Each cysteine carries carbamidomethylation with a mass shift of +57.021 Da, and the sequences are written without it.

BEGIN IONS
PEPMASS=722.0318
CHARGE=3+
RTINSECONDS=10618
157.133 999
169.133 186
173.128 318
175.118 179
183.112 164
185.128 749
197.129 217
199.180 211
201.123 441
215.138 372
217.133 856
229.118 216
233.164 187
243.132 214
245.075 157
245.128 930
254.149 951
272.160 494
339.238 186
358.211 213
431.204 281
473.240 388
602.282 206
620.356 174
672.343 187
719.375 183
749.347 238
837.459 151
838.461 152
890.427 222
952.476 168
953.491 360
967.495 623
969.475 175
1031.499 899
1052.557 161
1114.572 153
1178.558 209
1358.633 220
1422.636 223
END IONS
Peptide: ALSLPFIDEFPFDLQHM[Oxidation]K (strong)
Mods: oxidation on M17 | Formula: C102H150N22O28S | Cleavages seen: 8 of 17 | Protein match: Apolipoprotein Bb, tandem duplicate 1 isoform X1 (apobb.1, A0A8M2B7H0) | Location: 1930-1947 | Residues the ladder does not order: A1-L2, P5-I7, D8-E9, P11-D13, L14-Q15, H16-K18
Fragment matches: a2 157.133, b2 185.128, b3-H2O 254.149, b3 272.160, int(LPF) 358.211, y3 431.204, int(PFID) 473.240, int(PFIDE) 602.282, y5 672.343, int(PFIDEF) 749.347, y14(2+) 890.427, y8-CH4SO 967.495, y8 1031.499, y9-CH4SO 1114.572, y9 1178.558, y11-CH4SO 1358.633, y11 1422.636

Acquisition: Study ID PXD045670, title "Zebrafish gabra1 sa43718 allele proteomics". The sample material stems from Danio rerio. Digestion of the proteins employed trypsin. Analysis was carried out on Q Exactive.